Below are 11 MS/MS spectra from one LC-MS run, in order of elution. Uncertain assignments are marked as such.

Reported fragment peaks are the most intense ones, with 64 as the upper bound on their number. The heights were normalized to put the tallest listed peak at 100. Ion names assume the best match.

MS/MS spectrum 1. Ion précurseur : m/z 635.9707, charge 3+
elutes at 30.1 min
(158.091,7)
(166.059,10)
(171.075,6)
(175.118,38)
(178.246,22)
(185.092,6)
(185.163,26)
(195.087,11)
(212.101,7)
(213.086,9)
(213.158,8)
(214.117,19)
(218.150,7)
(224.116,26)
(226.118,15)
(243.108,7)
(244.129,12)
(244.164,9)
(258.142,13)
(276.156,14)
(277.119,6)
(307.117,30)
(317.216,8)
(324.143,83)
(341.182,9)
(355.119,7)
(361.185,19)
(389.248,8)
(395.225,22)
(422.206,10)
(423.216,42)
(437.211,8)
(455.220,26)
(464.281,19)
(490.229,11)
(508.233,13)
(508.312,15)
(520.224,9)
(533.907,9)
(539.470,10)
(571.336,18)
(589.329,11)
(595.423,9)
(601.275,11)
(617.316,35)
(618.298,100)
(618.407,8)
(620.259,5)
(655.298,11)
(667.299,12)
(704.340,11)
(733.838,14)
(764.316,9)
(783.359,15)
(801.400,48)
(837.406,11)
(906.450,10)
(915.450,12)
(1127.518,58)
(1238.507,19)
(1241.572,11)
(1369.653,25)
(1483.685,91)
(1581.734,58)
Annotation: 324.143 b2 | 1127.518 y10 | 1581.734 y14 | 801.400 y7 | 455.220 int PDKN | 1369.653 y12 | 733.838 y13-H2O²⁺ | 915.450 y8 | 667.299 int PDKNPD | 589.329 y5 | 1241.572 y11 | 655.298 int PDEANK | 601.275 b10²⁺ | 704.340 y6 | 341.182 int PDK | 389.248 y3
Leading candidate: WHPDKNPDNPDEANKK selected as M+1
Probability correct: 99%
Not ruled out: none in contention
Elemental formula: C82H121N25O28 | Theoretical neutral mass: 1903.8813 Da | Share of listed intensity explained: 33% | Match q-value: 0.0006 | Order not shown by the fragments: W1-H2, P3-D4, P7-D8, E12-A13, N14-K16

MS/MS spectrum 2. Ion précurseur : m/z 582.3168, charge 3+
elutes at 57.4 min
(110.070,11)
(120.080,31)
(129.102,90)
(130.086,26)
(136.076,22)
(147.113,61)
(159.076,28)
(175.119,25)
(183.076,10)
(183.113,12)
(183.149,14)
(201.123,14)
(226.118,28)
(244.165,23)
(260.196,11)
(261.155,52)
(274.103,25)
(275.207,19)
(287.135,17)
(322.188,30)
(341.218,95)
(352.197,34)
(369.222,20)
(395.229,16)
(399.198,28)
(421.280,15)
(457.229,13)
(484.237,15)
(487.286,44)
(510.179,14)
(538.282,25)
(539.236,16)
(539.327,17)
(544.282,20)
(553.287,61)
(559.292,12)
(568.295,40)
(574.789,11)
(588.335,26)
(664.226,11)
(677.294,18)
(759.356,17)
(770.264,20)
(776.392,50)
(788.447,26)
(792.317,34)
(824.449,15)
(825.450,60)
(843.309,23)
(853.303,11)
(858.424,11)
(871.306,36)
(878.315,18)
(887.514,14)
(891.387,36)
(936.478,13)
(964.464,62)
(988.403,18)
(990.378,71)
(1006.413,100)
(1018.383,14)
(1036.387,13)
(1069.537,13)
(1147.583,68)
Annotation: 129.102 y1-H2O | 147.113 y1 | 487.286 y4 | 130.086 y1-NH3 | 788.447 y7 | 588.335 y5 | 275.207 y2 | 759.356 b7 | 201.123 a2 | 887.514 y8 | 858.424 b8
Leading candidate: LN(+0.98)STNVEVVTVTPDKK
Probability correct: 70%
Not ruled out: LNSTN(+0.98)VEVVTVTPDKK - 20%
Positional isomers that this scan does not fully resolve.
From protein: Proteasome subunit alpha type (g.15575, A0A1B6EX92) | Protein positions: 210-225

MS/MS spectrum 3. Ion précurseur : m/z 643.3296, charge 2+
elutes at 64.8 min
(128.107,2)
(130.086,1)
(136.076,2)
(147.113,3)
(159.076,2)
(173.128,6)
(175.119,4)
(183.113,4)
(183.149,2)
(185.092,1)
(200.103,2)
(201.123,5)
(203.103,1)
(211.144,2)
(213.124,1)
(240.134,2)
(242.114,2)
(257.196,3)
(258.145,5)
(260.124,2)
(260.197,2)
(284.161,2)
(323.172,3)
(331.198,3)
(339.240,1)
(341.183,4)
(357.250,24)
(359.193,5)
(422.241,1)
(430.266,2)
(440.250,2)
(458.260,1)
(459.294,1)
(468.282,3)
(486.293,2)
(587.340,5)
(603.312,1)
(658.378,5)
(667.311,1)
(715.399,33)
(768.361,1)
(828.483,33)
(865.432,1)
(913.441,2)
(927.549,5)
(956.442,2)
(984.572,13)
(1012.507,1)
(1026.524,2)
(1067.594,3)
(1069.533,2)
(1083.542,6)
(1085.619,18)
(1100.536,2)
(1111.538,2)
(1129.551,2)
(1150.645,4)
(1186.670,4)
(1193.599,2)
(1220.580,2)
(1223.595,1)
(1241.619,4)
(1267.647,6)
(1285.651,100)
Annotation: no ion series assigned
Leading candidate: not identified

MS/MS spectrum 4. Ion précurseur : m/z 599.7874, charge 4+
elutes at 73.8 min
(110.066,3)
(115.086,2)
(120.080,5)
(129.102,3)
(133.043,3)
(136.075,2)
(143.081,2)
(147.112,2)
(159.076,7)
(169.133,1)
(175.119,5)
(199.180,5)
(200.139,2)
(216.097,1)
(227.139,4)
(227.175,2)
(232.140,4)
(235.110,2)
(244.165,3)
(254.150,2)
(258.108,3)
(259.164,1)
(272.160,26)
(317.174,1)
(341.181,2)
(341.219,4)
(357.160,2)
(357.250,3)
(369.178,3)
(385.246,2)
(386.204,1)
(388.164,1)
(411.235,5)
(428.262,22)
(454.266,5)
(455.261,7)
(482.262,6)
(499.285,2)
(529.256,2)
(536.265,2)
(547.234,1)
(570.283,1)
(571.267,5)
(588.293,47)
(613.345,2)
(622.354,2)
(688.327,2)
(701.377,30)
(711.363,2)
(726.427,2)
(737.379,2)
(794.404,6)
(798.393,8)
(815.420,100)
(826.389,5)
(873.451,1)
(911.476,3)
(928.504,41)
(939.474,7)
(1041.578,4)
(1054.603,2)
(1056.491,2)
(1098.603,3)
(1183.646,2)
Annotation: 175.119 y1 | 133.043 C(cam) immonium | 1183.646 y11 | 613.345 y5 | 726.427 y6 | 1054.603 y10
Leading candidate: SGC(+57.02)GVNDGTEVHEASAVLSHITR
Probability correct: 90%
Not ruled out: none in contention
Elemental formula: C97H158N32O37S | Theoretical neutral mass: 2395.1186 Da | Share of listed intensity explained: 4% | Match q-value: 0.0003 | From protein: Uncharacterized protein (g.25157, A0A1B6EMT4) | Protein positions: 36-58 | Peptide ends: one end was not made by the enzyme | Order not shown by the fragments: S1-H12, A14-V17, S19-T22

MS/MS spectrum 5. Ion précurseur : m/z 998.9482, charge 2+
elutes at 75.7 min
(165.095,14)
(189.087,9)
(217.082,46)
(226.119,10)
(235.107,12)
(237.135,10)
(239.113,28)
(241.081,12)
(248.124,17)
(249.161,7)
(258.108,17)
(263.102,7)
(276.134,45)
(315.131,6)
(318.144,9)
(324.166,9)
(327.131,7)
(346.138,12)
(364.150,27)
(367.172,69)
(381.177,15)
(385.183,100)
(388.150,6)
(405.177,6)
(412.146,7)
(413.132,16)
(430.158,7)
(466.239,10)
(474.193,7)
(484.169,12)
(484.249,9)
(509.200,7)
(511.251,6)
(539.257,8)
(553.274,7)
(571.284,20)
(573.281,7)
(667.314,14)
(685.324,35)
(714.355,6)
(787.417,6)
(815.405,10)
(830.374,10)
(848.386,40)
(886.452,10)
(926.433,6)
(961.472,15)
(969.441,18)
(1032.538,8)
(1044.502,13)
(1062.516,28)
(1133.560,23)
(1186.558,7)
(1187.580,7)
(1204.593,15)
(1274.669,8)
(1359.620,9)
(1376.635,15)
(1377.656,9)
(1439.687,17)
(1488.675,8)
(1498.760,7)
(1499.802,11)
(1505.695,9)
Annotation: 385.183 y3 | 367.172 y3-H2O | 217.082 b2 | 276.134 int FQ | 848.386 y7 | 685.324 y6 | 239.113 int HT | 1062.516 y9 | 364.150 b3 | 1133.560 y10 | 571.284 y5 | 248.124 y2 | 258.108 int QE | 1376.635 y13 | 1204.593 y11 | 961.472 y8 | 667.314 y6-H2O | 1044.502 y9-H2O | 235.107 int DF-CO | 346.138 b3-H2O | 237.135 int VH | 830.374 y7-H2O | 466.239 y4-H2O | 1359.620 y13-NH3 | 189.087 a2 | 484.249 y4 | 1505.695 y14 | 324.166 int SVH | 1488.675 y14-NH3 | 1187.580 y11-NH3 | 430.158 int QEGD | 553.274 y5-H2O | 474.193 b4-H2O | 263.102 int DF | 315.131 int QEG | 405.177 int FQE
Leading candidate: TDFQEGDAATLYNSVHTQ
Probability correct: 99%
Not ruled out: none in contention
Elemental formula: C85H125N23O33 | Theoretical neutral mass: 1995.8810 Da | Share of listed intensity explained: 73% | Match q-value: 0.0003 | From protein: Persulfide dioxygenase ETHE1, mitochondrial (g.29162, A0A1B6FJV1) | Protein positions: 204-221 | Peptide ends: one end was not made by the enzyme | Order not shown by the fragments: T1-D2, G6-D7, T17-Q18

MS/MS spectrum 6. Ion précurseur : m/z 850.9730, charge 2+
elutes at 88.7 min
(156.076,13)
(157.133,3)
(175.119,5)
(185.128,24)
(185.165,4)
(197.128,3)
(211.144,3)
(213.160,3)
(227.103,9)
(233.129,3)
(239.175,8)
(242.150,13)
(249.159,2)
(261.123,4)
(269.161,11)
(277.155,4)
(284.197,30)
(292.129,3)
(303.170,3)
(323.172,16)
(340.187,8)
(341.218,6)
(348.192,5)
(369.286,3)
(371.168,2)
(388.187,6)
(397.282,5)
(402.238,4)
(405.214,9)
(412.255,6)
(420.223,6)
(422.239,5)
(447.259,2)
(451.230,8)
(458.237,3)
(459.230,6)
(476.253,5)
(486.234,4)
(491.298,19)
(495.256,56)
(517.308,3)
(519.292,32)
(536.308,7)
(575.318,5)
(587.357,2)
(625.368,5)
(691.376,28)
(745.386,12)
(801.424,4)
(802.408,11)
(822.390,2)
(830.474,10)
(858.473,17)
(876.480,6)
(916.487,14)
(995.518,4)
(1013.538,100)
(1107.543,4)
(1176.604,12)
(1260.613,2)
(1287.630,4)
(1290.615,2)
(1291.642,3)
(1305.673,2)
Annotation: 1013.538 y9 | 495.256 y4 | 519.292 int PPQPV | 284.197 b3 | 691.376 y6 | 185.128 b2 | 323.172 int PPQ | 916.487 y8 | 156.076 y1 | 242.150 int IQ | 1176.604 y10 | 802.408 y7-NH3 | 269.161 y2 | 405.214 int IQY | 227.103 int PE | 340.187 int PEL | 536.308 int PVPEL | 412.255 int AVIQ | 341.218 int VIQ | 420.223 int PPQP | 397.282 b4 | 422.239 int PQPV | 1287.630 y11-NH3 | 801.424 y7-H2O | 185.165 int VI-CO | 261.123 int YP | 486.234 int QYPP | 213.160 int VI | 233.129 int YP-CO | 292.129 int QY | 157.133 a2 | 197.128 int PV | 369.286 a4
Leading candidate: LAVIQYPPQPVPELH
Probability correct: 99%
Not ruled out: none in contention
Elemental formula: C81H125N19O21 | Theoretical neutral mass: 1699.9297 Da | Share of listed intensity explained: 74% | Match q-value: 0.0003 | From protein: Uncharacterized protein (g.2471, A0A1B6ETF6) | Protein positions: 70-84 | Peptide ends: one end was not made by the enzyme | Order not shown by the fragments: L1-A2, P8-Q9, P10-V11, P12-E13

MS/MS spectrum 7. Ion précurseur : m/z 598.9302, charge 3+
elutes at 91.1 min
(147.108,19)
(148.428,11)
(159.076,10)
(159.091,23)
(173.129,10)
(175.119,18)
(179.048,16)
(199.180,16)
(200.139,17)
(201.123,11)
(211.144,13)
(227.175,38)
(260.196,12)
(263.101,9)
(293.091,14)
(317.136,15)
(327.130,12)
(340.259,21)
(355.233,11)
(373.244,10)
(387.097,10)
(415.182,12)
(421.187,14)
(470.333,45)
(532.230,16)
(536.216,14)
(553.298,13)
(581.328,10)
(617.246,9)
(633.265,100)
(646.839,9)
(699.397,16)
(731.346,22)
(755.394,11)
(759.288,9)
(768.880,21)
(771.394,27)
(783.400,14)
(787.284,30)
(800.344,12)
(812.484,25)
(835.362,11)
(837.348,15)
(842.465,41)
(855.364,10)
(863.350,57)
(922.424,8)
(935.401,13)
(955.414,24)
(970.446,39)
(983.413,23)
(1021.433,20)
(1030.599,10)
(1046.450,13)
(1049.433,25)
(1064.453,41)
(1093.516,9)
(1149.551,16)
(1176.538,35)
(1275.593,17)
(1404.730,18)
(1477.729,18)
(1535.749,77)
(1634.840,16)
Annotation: 633.265 y5 | 863.350 b7 | 1049.433 b8 | 159.091 W immonium | 1021.433 a8 | 317.136 y5²⁺ | 421.187 y3 | 536.216 y4 | 835.362 a7
Leading candidate: NSTYFVEWIPDNC(+57.02)K and a sodium ion in place of a proton (+21.982 Da), position not fixed by the fragments
Probability correct: 40%
Not ruled out: none in contention

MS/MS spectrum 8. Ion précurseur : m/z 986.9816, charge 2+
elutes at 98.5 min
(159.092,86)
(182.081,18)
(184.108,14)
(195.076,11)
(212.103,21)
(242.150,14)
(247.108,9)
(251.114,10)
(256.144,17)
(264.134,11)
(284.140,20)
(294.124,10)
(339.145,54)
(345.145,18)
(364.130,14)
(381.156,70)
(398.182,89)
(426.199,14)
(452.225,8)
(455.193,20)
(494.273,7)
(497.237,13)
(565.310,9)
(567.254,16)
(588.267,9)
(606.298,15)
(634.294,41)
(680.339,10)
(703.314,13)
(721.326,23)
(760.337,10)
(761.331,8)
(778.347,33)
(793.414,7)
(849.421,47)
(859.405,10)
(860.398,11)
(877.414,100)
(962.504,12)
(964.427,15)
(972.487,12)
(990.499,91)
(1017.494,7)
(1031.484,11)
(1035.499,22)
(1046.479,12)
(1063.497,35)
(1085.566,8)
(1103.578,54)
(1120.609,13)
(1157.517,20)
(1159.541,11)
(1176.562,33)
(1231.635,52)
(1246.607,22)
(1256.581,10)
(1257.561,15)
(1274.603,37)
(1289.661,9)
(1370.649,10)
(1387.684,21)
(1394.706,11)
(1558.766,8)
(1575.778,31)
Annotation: 398.182 b3 | 159.092 W immonium | 381.156 b3-NH3 | 634.294 int PNVDAH | 1274.603 b12 | 1575.778 y14 | 1387.684 b13 | 212.103 b2 | 455.193 y3-H2O | 1157.517 b11-H2O | 345.145 y2 | 182.081 y1 | 1257.561 b12-NH3 | 426.199 int PNVD | 184.108 a2 | 497.237 int PNVDA | 195.076 b2-NH3 | 1031.484 b9 | 1370.649 b13-NH3 | 1256.581 b12-H2O | 588.267 b11²⁺ | 1558.766 y14-NH3
Leading candidate: NPWPNVDAHSGVLLQYY
Probability correct: 99%
Not ruled out: none in contention
Elemental formula: C92H129N23O26 | Theoretical neutral mass: 1971.9479 Da | Share of listed intensity explained: 39% | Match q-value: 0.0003 | Peptide ends: one end was not made by the enzyme | Order not shown by the fragments: N1-P2, P4-H9, S10-G11, L14-Q15

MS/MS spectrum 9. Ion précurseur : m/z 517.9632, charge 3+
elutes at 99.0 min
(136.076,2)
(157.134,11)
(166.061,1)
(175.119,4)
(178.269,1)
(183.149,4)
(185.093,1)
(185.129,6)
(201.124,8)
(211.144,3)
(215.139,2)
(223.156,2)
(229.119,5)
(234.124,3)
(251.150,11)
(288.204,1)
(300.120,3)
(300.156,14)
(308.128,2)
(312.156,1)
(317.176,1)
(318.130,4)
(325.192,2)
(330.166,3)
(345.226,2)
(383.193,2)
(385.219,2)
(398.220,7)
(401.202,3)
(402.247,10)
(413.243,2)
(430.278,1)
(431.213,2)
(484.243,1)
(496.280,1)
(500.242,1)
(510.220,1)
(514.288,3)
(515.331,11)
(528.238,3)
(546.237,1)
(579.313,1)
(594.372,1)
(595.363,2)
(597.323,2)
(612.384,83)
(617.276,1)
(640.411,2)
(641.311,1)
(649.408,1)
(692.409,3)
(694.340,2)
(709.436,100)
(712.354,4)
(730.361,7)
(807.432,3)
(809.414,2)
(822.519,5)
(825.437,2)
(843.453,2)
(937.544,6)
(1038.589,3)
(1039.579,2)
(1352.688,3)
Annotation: 709.436 y7 | 612.384 y6 | 300.156 b3 | 157.134 a2 | 515.331 y5 | 402.247 y4 | 201.124 int LD-CO | 730.361 b7 | 937.544 y9 | 185.129 b2 | 229.119 int LD | 822.519 y8 | 183.149 int LP-CO | 318.130 int TTD | 712.354 b7-H2O | 175.119 y1 | 211.144 int LP | 514.288 b5 | 300.120 int TTD-H2O | 1038.589 y10 | 330.166 int DLT | 692.409 y7-NH3 | 431.213 int DLTT | 413.243 b4 | 595.363 y6-NH3 | 215.139 int LT | 825.437 b8-H2O | 345.226 y3 | 597.323 b6-H2O | 843.453 b8 | 385.219 y4-NH3 | 312.156 int DLT-H2O | 496.280 b5-H2O | 288.204 y2
Leading candidate: ALDLTTDLPPLGGIR
Probability correct: 75%
Not ruled out: none in contention

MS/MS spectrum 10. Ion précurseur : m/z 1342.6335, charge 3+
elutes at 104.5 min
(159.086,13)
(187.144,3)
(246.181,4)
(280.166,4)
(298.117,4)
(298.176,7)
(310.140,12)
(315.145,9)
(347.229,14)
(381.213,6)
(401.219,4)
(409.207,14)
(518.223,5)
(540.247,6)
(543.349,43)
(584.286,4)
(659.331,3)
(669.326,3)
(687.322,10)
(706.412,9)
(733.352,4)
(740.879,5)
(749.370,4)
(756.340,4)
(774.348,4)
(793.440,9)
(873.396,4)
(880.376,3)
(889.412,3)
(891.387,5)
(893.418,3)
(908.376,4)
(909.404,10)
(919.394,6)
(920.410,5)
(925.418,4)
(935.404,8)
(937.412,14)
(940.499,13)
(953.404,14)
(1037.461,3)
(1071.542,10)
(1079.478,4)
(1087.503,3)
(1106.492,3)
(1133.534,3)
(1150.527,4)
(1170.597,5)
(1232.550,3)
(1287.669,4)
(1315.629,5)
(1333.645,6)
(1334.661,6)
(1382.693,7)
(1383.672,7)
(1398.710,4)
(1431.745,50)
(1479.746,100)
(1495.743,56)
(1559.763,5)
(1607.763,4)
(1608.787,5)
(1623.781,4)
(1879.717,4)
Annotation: 1479.746 y13 | 543.349 y5 | 409.207 int PPDV | 347.229 y3 | 940.499 y8 | 310.140 int PPD | 1071.542 y9 | 793.440 y7 | 706.412 y6 | 1382.693 y12 | 298.176 int PVT | 540.247 int PPDVM | 518.223 int PGEYA | 1315.629 b12-NH3 | 280.166 int PVT-H2O | 246.181 y2 | 401.219 b3 | 187.144 a2 | 669.326 b6-H2O
Leading candidate: TLWQGTKPGEYASM(+15.99)GVWSDGSYGAPPDVMFSYPVTVK selected as M+1
Probability correct: 45%
Not ruled out: TLWQGTKPGEYASMGVWSDGSYGAPPDVM(+15.99)FSYPVTVK selected as M+1 - 35%; TLWQGTKPGEYASMGVW(+15.99)SDGSYGAPPDVMFSYPVTVK selected as M+1 - 5%
Positional isomers that this scan does not fully resolve.
From protein: Malate dehydrogenase (g.25385, A0A1B6GDQ8) | Protein positions: 256-292

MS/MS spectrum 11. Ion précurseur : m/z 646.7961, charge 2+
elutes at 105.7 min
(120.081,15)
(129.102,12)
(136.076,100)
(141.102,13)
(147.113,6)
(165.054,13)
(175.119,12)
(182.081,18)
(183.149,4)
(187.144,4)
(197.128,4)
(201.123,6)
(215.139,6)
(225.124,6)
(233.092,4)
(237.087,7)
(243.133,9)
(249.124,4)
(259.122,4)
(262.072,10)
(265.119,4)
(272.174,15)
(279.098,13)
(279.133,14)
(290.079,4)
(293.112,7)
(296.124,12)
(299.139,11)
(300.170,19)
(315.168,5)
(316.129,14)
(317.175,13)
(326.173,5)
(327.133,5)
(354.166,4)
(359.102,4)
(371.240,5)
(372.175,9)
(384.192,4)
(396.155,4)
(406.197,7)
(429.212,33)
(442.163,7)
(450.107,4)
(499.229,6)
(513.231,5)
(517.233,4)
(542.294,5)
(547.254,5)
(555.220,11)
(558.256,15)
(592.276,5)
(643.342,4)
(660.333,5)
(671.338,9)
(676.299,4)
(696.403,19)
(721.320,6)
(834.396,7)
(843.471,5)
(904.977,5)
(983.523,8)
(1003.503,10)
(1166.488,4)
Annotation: 136.076 Y immonium | 429.212 b3 | 300.170 b2 | 182.081 y1 | 272.174 a2 | 558.256 int WELE | 279.098 y2-NH3 | 296.124 y2 | 372.175 int ELE | 671.338 b5 | 406.197 int LEY | 442.163 y3-NH3 | 834.396 b6 | 542.294 b4 | 643.342 a5 | 354.166 int ELE-H2O
Leading candidate: IWELEYYNY
Probability correct: 99%
Not ruled out: none in contention
Elemental formula: C64H81N11O18 | Theoretical neutral mass: 1291.5761 Da | Share of listed intensity explained: 45% | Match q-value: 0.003 | From protein: Uncharacterized protein (g.14322, A0A1B6EY59) | Protein positions: 83-91 | Peptide ends: one end was not made by the enzyme | Order not shown by the fragments: I1-W2

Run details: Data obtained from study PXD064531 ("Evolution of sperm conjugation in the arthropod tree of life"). The study traces how sperm conjugation evolved across arthropods and uses comparative proteomics of spermatostyles (sperm conjugate structures) from true bugs to test for molecular convergence with beetles. Spermatostyles pooled from several males were prepared in two replicate samples per species, each split into four gel slices. Sample conditions: organism: Cuerna striata; material: spermatostyles (pooled from several males); extract: SDS-PAGE gel slice, in-gel tryptic digest; fraction: gel slice 4. Proteolytic enzyme: trypsin. Measured on Orbitrap Fusion Lumos.